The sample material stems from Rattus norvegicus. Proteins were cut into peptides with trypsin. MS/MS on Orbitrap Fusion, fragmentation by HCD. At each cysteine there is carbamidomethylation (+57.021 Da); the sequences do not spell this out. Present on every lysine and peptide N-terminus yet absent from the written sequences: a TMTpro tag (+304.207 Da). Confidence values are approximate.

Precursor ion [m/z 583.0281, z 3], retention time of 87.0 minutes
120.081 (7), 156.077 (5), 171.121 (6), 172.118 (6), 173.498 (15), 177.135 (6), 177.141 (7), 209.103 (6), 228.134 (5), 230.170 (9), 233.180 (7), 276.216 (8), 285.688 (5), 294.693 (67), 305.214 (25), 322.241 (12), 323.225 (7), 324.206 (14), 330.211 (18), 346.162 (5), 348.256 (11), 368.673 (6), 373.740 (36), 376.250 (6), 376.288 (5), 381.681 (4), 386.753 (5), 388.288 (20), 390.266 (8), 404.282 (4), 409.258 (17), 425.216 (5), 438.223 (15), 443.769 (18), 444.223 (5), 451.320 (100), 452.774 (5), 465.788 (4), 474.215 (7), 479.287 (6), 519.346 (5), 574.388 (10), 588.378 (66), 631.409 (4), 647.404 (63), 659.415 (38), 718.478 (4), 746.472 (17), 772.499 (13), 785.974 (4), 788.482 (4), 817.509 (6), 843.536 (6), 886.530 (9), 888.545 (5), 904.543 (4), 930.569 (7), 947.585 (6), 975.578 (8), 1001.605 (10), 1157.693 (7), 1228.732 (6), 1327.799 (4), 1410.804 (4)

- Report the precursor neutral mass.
  Applying (m/z − 1.00728) × 3 yields 1746.062 Da.

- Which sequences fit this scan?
  LTLNPSATPPK (fairly confident, 85%)

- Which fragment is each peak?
  y1 at 451.320, y4²⁺ at 373.740, tag ion at 305.214, y6-H2O²⁺ at 443.769, y5²⁺ at 409.258, b4 at 746.472, y6-H2O at 886.530, y9 at 1228.732, y5 at 817.509, b2 at 519.346, y6²⁺ at 452.774, a4 at 718.478, y6 at 904.543

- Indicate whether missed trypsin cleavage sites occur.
  No, none.

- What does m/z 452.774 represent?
  Identity of m/z 452.774: y6²⁺ - the last 6 residues (SATPPK), charge 2+.